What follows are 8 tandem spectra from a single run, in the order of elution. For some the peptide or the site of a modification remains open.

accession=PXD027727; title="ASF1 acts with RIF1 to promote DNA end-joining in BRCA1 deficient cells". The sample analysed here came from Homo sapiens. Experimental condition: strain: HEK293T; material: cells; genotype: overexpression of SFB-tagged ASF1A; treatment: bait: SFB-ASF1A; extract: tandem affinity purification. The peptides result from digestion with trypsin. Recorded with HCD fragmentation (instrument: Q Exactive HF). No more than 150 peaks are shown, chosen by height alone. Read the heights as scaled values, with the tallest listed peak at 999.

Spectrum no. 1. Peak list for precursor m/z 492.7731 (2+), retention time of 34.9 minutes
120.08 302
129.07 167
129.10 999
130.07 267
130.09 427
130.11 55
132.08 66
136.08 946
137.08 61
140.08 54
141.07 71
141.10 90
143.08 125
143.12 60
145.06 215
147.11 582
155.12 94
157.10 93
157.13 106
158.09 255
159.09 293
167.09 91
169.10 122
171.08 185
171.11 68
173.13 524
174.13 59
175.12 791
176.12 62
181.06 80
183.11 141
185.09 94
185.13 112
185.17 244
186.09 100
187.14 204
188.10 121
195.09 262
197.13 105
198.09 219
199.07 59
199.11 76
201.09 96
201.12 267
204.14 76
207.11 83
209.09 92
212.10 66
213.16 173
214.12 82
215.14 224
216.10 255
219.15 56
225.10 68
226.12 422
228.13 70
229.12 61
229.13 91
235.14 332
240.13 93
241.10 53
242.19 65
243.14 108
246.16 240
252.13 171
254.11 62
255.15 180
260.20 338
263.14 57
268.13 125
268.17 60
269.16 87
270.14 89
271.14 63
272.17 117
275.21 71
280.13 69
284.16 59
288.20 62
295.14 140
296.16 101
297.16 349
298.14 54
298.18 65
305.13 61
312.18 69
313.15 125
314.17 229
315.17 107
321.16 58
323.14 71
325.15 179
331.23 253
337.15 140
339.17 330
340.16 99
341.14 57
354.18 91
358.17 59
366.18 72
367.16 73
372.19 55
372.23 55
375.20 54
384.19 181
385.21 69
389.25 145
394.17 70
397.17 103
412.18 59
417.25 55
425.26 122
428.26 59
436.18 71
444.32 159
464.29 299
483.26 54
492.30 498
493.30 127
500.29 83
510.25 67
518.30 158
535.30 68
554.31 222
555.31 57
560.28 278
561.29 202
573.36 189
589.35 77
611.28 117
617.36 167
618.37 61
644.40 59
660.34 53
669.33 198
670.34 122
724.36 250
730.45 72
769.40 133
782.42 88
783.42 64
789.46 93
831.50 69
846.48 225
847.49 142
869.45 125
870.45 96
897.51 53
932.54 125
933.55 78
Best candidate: SGN(-17.03)VAELALK (0.35)
Fragment matches:
- 129.10: y1-H2O
- 147.11: y1
- 130.09: y1-NH3
- 260.20: y2
- 331.23: y3
- 145.06: b2
- 573.36: y5
- 384.19: a5
- 444.32: y4
- 313.15: a4
- 394.17: b5-H2O
- 242.19: y2-H2O
- 644.40: y6
- 412.18: b5
- 341.14: b4
- 130.11: y1-H2O isotope
- 897.51: y9

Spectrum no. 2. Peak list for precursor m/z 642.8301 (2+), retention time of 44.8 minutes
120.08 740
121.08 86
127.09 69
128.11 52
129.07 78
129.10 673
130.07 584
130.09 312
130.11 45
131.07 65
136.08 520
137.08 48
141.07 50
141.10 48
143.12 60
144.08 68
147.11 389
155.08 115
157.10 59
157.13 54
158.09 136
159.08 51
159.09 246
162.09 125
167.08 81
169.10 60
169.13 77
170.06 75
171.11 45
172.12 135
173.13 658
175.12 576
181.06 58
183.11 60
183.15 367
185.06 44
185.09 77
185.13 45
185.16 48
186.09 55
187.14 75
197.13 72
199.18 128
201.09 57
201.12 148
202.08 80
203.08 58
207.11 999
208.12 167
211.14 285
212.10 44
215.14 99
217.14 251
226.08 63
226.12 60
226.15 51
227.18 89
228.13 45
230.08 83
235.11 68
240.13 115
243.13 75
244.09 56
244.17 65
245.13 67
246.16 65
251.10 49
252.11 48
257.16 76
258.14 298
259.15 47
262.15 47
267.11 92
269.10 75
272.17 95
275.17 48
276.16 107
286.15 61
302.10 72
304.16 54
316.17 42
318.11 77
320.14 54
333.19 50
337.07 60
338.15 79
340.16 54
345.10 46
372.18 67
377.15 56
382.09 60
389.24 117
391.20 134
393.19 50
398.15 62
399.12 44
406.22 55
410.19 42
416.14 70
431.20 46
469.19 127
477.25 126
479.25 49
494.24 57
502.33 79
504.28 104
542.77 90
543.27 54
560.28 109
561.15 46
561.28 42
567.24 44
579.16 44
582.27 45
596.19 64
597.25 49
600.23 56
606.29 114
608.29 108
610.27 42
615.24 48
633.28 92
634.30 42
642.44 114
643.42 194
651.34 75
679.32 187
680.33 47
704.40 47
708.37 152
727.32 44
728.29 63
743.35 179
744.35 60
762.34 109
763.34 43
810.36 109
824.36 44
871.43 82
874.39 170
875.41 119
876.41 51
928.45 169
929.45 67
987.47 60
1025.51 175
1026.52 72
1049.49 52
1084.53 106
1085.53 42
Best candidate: SIPLMHEAMQK (0.99)
Mods: none; Termini: one end was not made by the enzyme
Fragment matches:
- 129.10: y1-H2O
- 173.13: a2
- 147.11: y1
- 130.09: y1-NH3
- 258.14: y2-NH3
- 679.32: internal-PLMHEA
- 743.35: y6
- 874.39: y7
- 201.12: b2
- 469.19: internal-MHEA
- 477.25: y4
- 606.29: y5
- 608.29: internal-PLMHE
- 1084.53: y9
- 542.77: y9^2+
- 338.15: internal-HEA
- 257.16: y2-H2O
- 372.18: y6^2+
- 987.47: y8
- 183.11: b2-H2O
- 744.35: y6 isotope
- 494.24: y8^2+
- 406.22: y3
- 320.14: internal-HEA-H2O
- 479.25: internal-PLMH
- 275.17: y2
- 259.15: y2-NH3 isotope
- 680.33: internal-PLMHEA isotope
- 130.11: y1-H2O isotope
- 1085.53: y9 isotope

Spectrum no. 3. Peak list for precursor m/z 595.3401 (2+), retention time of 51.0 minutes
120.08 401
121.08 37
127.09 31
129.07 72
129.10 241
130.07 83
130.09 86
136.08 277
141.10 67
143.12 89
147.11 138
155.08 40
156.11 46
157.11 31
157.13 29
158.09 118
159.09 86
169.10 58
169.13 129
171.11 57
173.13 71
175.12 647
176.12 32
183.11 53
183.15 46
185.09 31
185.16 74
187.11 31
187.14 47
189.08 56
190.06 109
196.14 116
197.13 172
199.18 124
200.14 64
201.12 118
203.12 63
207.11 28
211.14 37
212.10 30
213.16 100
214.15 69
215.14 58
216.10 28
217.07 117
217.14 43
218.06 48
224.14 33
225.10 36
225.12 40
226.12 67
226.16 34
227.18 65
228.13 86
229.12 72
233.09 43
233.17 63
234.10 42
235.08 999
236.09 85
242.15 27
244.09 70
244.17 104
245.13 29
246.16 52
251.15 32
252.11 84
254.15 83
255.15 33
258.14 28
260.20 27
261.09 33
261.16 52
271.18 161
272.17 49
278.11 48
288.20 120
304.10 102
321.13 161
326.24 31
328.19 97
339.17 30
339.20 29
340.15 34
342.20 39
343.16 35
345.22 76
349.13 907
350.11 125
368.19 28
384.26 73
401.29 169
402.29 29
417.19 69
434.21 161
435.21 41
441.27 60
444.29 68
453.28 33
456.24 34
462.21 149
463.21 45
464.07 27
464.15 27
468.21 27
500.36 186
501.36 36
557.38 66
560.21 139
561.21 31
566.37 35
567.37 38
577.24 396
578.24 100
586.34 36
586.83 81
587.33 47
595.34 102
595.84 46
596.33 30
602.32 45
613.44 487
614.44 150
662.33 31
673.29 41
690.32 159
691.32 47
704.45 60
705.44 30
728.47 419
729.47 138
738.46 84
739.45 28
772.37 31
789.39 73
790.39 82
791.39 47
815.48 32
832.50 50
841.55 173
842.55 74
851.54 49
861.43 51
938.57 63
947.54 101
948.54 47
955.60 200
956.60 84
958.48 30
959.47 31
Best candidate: HN(-17.03)NLDLVIIR (0.70)
Fragment matches:
- 235.08: b2
- 349.13: b3
- 175.12: y1
- 613.44: y5
- 728.47: y6
- 577.24: b5
- 955.60: y8
- 500.36: y4
- 841.55: y7
- 401.29: y3
- 321.13: a3
- 271.18: y2-NH3
- 434.21: a4
- 690.32: b6
- 614.44: y5 isotope
- 462.21: b4
- 560.21: b5-NH3
- 729.47: y6 isotope
- 199.18: internal-II-CO
- 288.20: y2
- 158.09: y1-NH3
- 217.07: b2-H2O
- 595.34: prec^2+
- 213.16: internal-LV
- 578.24: b5 isotope
- 328.19: internal-DLV
- 228.13: internal-NL
- 236.09: b2 isotope
- 956.60: y8 isotope
- 586.83: prec-NH3^2+
- 185.16: internal-LV-CO
- 842.55: y7 isotope
- 384.26: y3-NH3
- 789.39: b7
- 227.18: internal-II
- 200.14: internal-NL-CO
- 938.57: y8-NH3
- 441.27: internal-LDLV
- 218.06: b2-NH3
- 587.33: prec-NH3^2+ isotope
- 691.32: b6 isotope
- 595.84: prec^2+ isotope
- 463.21: b4 isotope
- 673.29: b6-NH3
- 342.20: internal-LDL
- 501.36: y4 isotope
- 343.16: internal-NLD
- 456.24: internal-NLDL
- 176.12: y1 isotope
- 157.11: y1-H2O
- 772.37: b7-NH3
- 561.21: b5-NH3 isotope
- 662.33: a6
- 326.24: internal-LVI
- 402.29: y3 isotope

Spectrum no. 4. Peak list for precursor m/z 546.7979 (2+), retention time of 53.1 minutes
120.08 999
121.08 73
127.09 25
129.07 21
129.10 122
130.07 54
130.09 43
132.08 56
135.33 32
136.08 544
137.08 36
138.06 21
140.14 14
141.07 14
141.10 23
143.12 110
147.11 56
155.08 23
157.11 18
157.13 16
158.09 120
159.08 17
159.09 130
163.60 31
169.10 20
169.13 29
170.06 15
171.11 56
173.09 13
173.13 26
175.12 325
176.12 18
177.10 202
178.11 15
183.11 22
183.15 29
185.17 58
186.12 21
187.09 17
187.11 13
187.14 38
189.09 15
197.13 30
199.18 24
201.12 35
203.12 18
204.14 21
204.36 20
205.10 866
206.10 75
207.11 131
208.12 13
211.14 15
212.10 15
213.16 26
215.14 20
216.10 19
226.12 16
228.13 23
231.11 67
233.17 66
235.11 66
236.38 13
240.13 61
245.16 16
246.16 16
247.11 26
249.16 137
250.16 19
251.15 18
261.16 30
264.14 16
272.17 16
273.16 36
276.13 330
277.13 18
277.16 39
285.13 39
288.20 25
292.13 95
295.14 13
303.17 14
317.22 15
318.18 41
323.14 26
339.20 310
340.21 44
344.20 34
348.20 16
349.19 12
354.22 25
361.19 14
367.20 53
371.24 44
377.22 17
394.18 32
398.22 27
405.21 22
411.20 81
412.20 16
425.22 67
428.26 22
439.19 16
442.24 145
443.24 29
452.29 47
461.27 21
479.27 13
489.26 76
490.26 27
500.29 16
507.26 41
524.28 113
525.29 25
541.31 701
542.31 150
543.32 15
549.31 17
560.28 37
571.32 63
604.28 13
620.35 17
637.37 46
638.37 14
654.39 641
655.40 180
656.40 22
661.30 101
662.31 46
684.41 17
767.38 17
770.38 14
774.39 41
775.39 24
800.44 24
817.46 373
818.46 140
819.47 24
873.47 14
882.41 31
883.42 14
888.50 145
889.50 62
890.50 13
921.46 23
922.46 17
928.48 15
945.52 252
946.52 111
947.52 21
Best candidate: FGAYIVD(-18.01)GLR (0.90)
Mods: dehydration on D7
Fragment matches:
- 120.08: imm F
- 205.10: b2
- 541.31: y5
- 654.39: y6
- 136.08: imm Y
- 817.46: y7
- 276.13: b3
- 175.12: y1
- 945.52: y9
- 177.10: a2
- 655.40: y6 isotope
- 542.31: y5 isotope
- 442.24: y4
- 888.50: y8
- 818.46: y7 isotope
- 249.16: internal-YI-CO
- 207.11: internal-AY-CO
- 158.09: y1-NH3
- 524.28: y5-NH3
- 946.52: y9 isotope
- 143.12: internal-GL-CO
- 292.13: internal-GAY
- 411.20: a4
- 206.10: b2 isotope
- 121.08: imm F isotope
- 425.22: y4-NH3
- 235.11: internal-AY
- 889.50: y8 isotope
- 185.17: internal-IV-CO
- 171.11: internal-GL
- 367.20: internal-IVD(-18.01)G
- 637.37: y6-NH3
- 277.16: internal-YI
- 137.08: imm Y isotope
- 443.24: y4 isotope
- 213.16: internal-IV
- 525.29: y5-NH3 isotope
- 288.20: y2
- 800.44: y7-NH3
- 819.47: y7 2nd isotope
- 656.40: y6 2nd isotope
- 405.21: internal-GAYI
- 129.07: internal-GA
- 947.52: y9 2nd isotope
- 250.16: internal-YI-CO isotope
- 176.12: y1 isotope
- 157.11: y1-H2O
- 187.09: b2-H2O
- 412.20: a4 isotope
- 439.19: b4
- 178.11: a2 isotope
- 638.37: y6-NH3 isotope
- 208.12: internal-AY-CO isotope
- 890.50: y8 2nd isotope

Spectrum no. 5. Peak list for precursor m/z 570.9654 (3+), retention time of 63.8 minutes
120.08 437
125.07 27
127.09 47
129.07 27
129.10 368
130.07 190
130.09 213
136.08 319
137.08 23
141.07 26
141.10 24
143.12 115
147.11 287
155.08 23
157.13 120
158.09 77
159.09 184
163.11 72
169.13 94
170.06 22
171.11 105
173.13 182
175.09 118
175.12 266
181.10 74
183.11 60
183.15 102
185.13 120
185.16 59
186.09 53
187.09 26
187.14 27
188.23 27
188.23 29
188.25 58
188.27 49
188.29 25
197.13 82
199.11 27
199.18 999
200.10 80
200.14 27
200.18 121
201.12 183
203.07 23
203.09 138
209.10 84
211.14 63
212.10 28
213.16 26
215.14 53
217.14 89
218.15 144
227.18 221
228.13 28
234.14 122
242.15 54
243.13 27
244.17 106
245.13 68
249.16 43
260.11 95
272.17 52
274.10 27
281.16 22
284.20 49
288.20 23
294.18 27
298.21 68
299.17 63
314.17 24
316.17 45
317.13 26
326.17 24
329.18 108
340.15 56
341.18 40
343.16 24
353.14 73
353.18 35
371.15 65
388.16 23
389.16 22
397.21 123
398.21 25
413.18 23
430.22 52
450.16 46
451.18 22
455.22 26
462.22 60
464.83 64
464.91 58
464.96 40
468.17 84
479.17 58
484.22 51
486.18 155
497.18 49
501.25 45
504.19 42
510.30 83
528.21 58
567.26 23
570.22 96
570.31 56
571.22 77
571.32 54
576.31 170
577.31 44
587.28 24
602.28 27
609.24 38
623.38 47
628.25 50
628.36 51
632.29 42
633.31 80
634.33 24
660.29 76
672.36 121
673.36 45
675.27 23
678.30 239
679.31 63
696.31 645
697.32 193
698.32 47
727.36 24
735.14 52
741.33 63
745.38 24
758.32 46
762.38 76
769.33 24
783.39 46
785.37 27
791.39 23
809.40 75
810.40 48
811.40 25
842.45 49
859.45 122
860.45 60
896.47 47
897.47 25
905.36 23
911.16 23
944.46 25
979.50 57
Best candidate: LIMAMQTLIPIDEAK plus an aluminium ion in place of three protons (+23.958 Da), site not determined (0.90)
Fragment matches:
- 199.18: a2
- 696.31: y6
- 129.10: y1-H2O
- 147.11: y1
- 678.30: y6-H2O
- 227.18: b2
- 130.09: y1-NH3
- 697.32: y6 isotope
- 201.12: y2-NH3
- 576.31: y10^2+
- 486.18: y4
- 218.15: y2
- 200.18: a2 isotope
- 468.17: y4-H2O
- 633.31: y11-NH3^2+
- 809.40: y7
- 353.14: y3-H2O
- 371.15: y3
- 679.31: y6-H2O isotope
- 479.17: internal-PIDE(+23.96)
- 340.15: y6-NH3^2+
- 810.40: y7 isotope
- 698.32: y6 2nd isotope
- 316.17: internal-IMA
- 200.14: y2-H2O
- 811.40: y7 2nd isotope
- 326.17: internal-PID
- 791.39: y7-H2O

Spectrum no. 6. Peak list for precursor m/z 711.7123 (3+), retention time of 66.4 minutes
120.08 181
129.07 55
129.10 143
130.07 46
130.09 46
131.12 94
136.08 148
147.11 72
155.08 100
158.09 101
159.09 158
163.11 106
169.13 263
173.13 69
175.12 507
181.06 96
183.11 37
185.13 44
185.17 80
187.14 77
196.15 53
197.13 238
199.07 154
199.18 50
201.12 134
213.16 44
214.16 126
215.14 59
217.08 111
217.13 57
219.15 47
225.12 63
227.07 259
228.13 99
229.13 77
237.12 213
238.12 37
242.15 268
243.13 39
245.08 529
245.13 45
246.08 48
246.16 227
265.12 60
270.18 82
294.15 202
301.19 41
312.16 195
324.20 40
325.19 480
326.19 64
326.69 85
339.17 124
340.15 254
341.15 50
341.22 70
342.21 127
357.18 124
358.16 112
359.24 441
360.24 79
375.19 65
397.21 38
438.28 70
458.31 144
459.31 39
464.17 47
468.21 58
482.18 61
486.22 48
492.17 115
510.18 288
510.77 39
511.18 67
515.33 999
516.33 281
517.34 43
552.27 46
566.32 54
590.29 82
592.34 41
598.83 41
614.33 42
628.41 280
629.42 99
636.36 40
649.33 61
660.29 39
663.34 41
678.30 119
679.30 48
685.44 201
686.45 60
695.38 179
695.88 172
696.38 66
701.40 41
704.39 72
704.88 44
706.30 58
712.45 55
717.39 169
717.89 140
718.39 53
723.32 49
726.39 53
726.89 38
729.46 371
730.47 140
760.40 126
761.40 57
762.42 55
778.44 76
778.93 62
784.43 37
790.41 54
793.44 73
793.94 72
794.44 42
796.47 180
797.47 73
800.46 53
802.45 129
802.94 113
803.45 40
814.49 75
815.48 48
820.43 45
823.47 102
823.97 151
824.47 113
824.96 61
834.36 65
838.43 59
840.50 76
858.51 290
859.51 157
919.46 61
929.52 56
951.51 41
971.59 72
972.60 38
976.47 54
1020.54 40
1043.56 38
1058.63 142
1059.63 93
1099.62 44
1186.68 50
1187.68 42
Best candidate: none found

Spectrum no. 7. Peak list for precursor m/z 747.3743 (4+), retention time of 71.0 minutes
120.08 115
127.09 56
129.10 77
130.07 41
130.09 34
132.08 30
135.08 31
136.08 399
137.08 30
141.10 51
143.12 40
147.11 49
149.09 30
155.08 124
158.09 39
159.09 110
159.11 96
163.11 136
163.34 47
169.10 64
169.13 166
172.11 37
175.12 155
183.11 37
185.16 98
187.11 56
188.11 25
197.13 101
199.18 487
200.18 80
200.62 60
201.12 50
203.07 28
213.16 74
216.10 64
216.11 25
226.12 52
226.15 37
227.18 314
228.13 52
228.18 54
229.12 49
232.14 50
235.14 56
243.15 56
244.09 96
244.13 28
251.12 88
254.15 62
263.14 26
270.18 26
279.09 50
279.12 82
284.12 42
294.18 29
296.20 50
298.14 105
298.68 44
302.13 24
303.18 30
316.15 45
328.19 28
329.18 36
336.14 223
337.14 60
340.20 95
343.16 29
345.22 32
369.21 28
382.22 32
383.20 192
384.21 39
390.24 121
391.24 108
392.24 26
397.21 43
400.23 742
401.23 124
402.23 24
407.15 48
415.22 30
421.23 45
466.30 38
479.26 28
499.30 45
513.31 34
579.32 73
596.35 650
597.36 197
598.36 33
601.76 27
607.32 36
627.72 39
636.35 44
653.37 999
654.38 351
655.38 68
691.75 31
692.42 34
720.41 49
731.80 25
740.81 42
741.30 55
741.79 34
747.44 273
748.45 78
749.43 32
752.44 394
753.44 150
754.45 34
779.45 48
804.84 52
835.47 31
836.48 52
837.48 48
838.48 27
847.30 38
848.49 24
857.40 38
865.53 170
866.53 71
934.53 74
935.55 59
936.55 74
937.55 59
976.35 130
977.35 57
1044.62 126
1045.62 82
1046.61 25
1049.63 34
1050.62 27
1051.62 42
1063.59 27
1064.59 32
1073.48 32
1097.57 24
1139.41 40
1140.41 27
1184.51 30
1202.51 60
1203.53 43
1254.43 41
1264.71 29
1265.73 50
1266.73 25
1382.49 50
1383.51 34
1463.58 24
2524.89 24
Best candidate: IIYVGSAESEEYDQVLDSVLVGPVPAGR with an aluminium ion in place of three protons (+23.958 Da); the site is not settled (0.90)
Fragment matches:
- 653.37: y7
- 400.23: y4
- 596.35: y6
- 199.18: a2
- 136.08: imm Y
- 752.44: y8
- 654.38: y7 isotope
- 227.18: b2
- 597.36: y6 isotope
- 383.20: y4-NH3
- 865.53: y9
- 169.13: internal-PV-CO
- 175.12: y1
- 753.44: y8 isotope
- 401.23: y4 isotope
- 155.08: internal-GP
- 390.24: b3
- 298.14: internal-LDS-H2O
- 197.13: internal-PV
- 185.16: internal-VL-CO
- 244.09: internal-DQ
- 159.11: internal-SV-CO
- 200.18: a2 isotope
- 213.16: internal-VL
- 579.32: y6-NH3
- 866.53: y9 isotope
- 655.38: y7 2nd isotope
- 216.10: internal-GSA
- 169.10: internal-PA
- 254.15: internal-VGP
- 200.62: y4^2+
- 1202.51: b11
- 127.09: internal-GP-CO
- 235.14: internal-YV-CO
- 187.11: internal-SV
- 228.18: b2 isotope
- 226.12: internal-PAG
- 228.13: internal-QV
- 141.10: internal-PA-CO
- 232.14: y2
- 201.12: internal-LD-CO
- 229.12: internal-LD
- 407.15: internal-YDQ
- 316.15: internal-LDS
- 499.30: y5
- 636.35: y7-NH3
- 298.68: y6^2+
- 284.12: internal-DSV-H2O
- 1051.62: y11
- 158.09: y1-NH3
- 384.21: y4-NH3 isotope
- 857.40: b8
- 754.45: y8 2nd isotope
- 1073.48: b10
- 382.22: y4-H2O
- 415.22: internal-VLDS
- 137.08: imm Y isotope
- 1184.51: b11-H2O
- 303.18: y3
- 294.18: internal-PVP
- 343.16: internal-DQV
- 328.19: internal-VLD
- 203.07: internal-DS
- 244.13: internal-VGS
- 263.14: internal-YV
- 270.18: internal-LVG
- 402.23: y4 2nd isotope
- 302.13: internal-DSV

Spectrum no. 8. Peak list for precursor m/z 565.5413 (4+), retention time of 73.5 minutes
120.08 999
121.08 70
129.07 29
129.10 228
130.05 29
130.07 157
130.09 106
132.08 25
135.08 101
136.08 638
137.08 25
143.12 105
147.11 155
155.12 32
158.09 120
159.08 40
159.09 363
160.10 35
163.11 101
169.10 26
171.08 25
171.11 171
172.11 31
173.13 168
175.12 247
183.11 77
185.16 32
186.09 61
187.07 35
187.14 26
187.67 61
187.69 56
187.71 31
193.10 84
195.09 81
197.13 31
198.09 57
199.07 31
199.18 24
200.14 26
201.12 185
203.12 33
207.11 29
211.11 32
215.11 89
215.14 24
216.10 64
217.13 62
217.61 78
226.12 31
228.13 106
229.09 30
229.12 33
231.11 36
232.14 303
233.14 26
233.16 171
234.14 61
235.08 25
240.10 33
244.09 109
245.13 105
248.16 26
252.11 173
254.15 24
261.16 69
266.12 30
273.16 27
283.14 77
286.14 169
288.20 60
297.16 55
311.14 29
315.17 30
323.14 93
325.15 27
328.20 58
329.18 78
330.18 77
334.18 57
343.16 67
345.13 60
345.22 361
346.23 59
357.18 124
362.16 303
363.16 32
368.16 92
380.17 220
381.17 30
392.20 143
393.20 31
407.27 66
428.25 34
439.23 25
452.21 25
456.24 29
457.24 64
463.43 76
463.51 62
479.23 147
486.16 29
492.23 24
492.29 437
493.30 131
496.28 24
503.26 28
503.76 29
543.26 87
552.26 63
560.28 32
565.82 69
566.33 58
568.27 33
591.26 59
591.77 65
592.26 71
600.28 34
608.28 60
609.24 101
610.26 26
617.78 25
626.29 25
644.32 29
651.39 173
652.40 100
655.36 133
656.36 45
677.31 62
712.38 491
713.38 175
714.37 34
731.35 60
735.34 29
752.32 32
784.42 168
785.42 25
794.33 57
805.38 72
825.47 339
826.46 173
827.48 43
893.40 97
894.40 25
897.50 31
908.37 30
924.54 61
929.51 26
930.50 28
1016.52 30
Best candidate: LGDAVEQGVINNTVLGYFIGR with an aluminium ion in place of three protons (+23.958 Da); the site is not settled (0.90)
Fragment matches:
- 120.08: imm F
- 136.08: imm Y
- 712.38: y6
- 492.29: y4
- 345.22: y3
- 825.47: y7
- 232.14: y2
- 175.12: y1
- 201.12: internal-TV
- 713.38: y6 isotope
- 826.46: y7 isotope
- 171.11: b2
- 233.16: internal-FI-CO
- 286.14: b3
- 173.13: internal-TV-CO
- 655.36: y5
- 493.30: y4 isotope
- 357.18: b4
- 158.09: y1-NH3
- 244.09: internal-GDA
- 228.13: internal-IN
- 143.12: a2
- 609.24: b6
- 893.40: b9
- 368.16: internal-GYF
- 215.11: y2-NH3
- 329.18: a4
- 183.11: internal-TV-H2O
- 283.14: internal-YF-CO
- 121.08: imm F isotope
- 261.16: internal-FI
- 343.16: internal-GDAV
- 216.10: internal-NT
- 924.54: y8
- 186.09: internal-QG
- 346.23: y3 isotope
- 328.20: y3-NH3
- 794.33: b8
- 198.09: internal-NT-H2O
- 334.18: internal-LGY
- 297.16: internal-NTV-H2O
- 656.36: y5 isotope
- 159.08: internal-DA-CO
- 187.07: internal-DA
- 428.25: a5
- 315.17: internal-NTV
- 229.09: internal-NN
- 456.24: b5
- 311.14: internal-YF
- 200.14: internal-IN-CO
- 233.14: y2 isotope
- 137.08: imm Y isotope
- 894.40: b9 isotope